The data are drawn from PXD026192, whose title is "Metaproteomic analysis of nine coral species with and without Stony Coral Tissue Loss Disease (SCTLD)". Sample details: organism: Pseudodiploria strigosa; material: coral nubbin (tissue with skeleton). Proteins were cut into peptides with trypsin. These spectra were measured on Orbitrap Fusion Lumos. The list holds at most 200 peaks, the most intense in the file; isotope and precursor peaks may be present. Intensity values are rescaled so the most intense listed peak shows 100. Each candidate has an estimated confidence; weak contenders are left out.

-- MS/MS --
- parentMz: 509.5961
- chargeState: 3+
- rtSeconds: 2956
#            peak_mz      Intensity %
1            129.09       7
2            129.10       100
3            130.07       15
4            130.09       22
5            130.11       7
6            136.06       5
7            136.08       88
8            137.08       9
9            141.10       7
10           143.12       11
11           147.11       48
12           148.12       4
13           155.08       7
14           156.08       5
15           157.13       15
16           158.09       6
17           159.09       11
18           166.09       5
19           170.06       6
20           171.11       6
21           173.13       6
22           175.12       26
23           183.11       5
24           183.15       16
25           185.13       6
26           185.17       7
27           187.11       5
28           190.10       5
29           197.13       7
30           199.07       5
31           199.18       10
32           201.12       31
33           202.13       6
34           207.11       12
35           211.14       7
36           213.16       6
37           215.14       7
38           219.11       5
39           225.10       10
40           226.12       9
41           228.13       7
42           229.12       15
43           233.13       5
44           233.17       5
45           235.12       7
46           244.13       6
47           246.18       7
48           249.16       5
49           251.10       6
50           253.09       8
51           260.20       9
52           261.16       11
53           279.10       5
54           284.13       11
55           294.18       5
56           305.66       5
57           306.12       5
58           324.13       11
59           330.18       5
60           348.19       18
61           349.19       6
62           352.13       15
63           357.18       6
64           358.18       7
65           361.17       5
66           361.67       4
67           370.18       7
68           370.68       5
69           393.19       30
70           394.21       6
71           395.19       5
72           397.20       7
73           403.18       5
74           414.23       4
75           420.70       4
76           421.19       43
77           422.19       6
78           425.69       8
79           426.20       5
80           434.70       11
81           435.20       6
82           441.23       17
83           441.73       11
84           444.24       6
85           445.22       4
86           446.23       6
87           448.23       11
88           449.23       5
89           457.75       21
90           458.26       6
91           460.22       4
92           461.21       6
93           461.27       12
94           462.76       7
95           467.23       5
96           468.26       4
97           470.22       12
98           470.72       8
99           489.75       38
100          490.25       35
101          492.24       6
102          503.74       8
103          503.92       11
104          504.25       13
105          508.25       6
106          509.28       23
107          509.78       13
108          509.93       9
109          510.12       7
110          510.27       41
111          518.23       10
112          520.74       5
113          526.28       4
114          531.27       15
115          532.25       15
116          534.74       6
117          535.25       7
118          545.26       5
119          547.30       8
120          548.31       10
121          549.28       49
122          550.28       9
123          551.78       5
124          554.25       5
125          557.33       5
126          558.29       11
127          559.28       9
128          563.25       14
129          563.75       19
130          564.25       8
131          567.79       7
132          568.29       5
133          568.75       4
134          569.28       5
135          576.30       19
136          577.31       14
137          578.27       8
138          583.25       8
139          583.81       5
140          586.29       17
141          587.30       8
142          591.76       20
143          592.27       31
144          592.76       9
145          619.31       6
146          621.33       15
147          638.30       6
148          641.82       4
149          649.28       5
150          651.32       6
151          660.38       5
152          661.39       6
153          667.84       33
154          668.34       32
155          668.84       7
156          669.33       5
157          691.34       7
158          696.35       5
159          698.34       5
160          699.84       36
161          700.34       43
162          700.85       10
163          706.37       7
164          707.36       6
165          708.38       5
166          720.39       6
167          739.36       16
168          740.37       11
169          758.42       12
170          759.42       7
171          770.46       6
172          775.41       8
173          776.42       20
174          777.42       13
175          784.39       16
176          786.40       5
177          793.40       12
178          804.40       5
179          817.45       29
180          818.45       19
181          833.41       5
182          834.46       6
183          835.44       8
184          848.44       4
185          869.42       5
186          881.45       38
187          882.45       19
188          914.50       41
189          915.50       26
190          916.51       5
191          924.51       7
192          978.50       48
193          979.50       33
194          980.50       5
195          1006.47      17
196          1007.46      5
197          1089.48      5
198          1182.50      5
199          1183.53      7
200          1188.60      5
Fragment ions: 129.10: y1-H2O, 130.09: y1-NH3, 130.11: y1-H2O isotope, 136.08: immonium Y, 137.08: immonium Y isotope, 147.11: y1, 148.12: y1 isotope, 260.20: y2, 284.13: int. PAD, 324.13: int. ADH, 358.18: int. PPY, 394.21: b4-H2O, 395.19: b4-NH3, 421.19: int. PADH, 422.19: int. PADH isotope, 441.23: y7²⁺, 441.73: y7²⁺ isotope, 445.22: b8-NH3²⁺, 489.75: y8²⁺, 490.25: y8²⁺ isotope, 503.92: precursor-NH3³⁺, 518.23: int. PADHP, 531.27: b5-H2O, 532.25: b5-NH3, 549.28: b5, 621.33: y5, 651.32: y11²⁺, 699.84: y12²⁺, 700.34: y12²⁺ isotope, 700.85: y12²⁺ 2nd isotope, 784.39: y6, 881.45: y7, 882.45: y7 isotope, 978.50: y8, 979.50: y8 isotope, 980.50: y8 2nd isotope
Putative IDs:
- KPADHPPYSE[Methyl]MIK 80%
Measured neutral mass: 1525.766 Da